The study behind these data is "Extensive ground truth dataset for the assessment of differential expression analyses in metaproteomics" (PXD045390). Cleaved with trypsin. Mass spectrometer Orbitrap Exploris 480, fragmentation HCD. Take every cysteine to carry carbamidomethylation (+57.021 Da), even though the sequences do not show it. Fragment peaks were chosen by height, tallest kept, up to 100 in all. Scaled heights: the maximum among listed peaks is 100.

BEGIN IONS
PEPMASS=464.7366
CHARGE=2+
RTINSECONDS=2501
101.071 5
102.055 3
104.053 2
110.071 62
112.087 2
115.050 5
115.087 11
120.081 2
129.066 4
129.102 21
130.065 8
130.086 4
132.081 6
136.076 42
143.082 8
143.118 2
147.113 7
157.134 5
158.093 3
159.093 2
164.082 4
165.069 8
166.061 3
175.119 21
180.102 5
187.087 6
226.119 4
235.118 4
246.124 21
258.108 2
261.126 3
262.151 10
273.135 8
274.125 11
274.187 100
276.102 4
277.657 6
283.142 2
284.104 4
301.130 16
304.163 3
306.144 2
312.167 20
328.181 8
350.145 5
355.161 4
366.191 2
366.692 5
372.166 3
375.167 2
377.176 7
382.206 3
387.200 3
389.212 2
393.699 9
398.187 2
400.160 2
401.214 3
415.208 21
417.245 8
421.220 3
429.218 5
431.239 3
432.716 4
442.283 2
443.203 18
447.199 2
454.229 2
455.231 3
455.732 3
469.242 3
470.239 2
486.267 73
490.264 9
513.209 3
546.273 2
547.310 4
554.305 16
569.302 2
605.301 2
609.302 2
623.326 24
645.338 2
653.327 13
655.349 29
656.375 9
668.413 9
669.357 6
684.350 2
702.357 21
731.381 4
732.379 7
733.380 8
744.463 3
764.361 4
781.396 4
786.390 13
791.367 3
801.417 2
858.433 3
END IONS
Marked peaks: 175.12 = y1, 274.19 = y2, 389.21 = y3, 486.27 = y4, 623.33 = y5, 312.17 = y5^2, 786.39 = y6, 393.70 = y6^2, 429.22 = y7^2, 143.08 = b2, 306.14 = b3, 443.20 = b4, 158.09 = y1-17, 469.24 = y4-17, 115.09 = a2, 415.21 = a4, 455.73 = p-18^2, 235.12 = int. HP, 273.14 = int. YH-28, 301.13 = int. YH, 350.15 = int. HPD, 372.17 = int. AYH, 513.21 = int. YHPD, 110.07 = Imm-H, 112.09 = Imm-R-17, 136.08 = Imm-Y
Hits:
1. AAYHPDVR, 0.99
Mods: none
Molecular formula: C41H61N13O12
Calculated mass: 927.4563 Da
Error: +2.6 ppm
Backbone bonds with an ion: 7 of 7
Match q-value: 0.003
Observed mass: 927.459 Da
Order not fixed by the main ion series: none